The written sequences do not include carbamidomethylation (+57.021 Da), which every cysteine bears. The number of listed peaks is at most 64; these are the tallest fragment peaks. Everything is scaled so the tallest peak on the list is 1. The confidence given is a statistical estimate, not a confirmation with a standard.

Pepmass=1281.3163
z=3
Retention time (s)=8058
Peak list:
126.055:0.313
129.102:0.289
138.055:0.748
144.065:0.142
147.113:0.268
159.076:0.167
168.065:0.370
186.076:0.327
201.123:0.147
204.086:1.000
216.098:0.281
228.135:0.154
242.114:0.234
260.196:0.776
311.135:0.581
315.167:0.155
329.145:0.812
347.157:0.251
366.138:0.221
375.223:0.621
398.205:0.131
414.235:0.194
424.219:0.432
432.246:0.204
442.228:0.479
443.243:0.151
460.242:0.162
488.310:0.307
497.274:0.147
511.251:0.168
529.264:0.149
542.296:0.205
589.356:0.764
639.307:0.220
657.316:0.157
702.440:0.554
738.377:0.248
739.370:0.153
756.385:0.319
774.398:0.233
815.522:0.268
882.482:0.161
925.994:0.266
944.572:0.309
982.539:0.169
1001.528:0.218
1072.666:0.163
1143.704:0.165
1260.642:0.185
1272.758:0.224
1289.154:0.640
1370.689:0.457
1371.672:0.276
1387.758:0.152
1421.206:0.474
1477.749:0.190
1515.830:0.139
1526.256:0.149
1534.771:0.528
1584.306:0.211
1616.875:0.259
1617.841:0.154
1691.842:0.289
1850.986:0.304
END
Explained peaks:
| m/z | ion |
|---|---|
| 147.11 | y1 +K |
| 260.20 | y2 +L |
| 375.22 | y3 +D |
| 488.31 | y4 +I |
| 589.36 | y5 +T |
| 702.44 | y6 +L |
| 815.52 | y7 +I |
| 944.57 | y8 +E |
| 1072.67 | y9 +K |
| 1143.70 | y10 +A |
| 1272.76 | y11 +E |
| 1387.76 | y12 +D |
| 1515.83 | y13 +Q |
| 1616.88 | y14 +T |
| 882.48 | y15(2+) +F |
| 1850.99 | y16 +S |
| 925.99 | y16(2+) |
| 982.54 | y17(2+) +L |
| 1260.64 | y22(2+) |
| 1289.15 | y23(2+) +G |
| 1370.69 | y24(2+) +Y |
| 1421.21 | y25(2+) +T |
| 1477.75 | y26(2+) +L |
| 1534.77 | y27(2+) +N |
| 1584.31 | y28(2+) +V |
| 1691.84 | y30(2+) +SQ |
| 159.08 | b2 +GT |
| 347.16 | b4 +TS |
| 460.24 | b5 +I |
| 774.40 | b8 +SQV |
| 1001.53 | b10 +NL |
| 129.10 | y1-H2O |
| 1526.26 | y27-NH3(2+) |
| 242.11 | b3-H2O |
| 329.15 | b4-H2O |
| 442.23 | b5-H2O |
| 529.26 | b6-H2O |
| 657.32 | b7-H2O |
| 756.39 | b8-H2O |
| 432.25 | a5 |
| 201.12 | int(SI) |
| 216.10 | int(SQ) |
| 228.14 | int(QV) |
| 315.17 | int(SQV) |
Call: GTTSISQVNLTYGGNEQQLSFTQDEAKEILTIDLK - high
PTMs: none
Bond coverage: 27 of 34
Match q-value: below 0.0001
Organism: Mus musculus

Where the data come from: Sample origin: Mus musculus. Sample details: genotype: wild type; material: intestine; extract: integral membrane fraction (carbonate-extracted); time: adult. Cleaved with trypsin.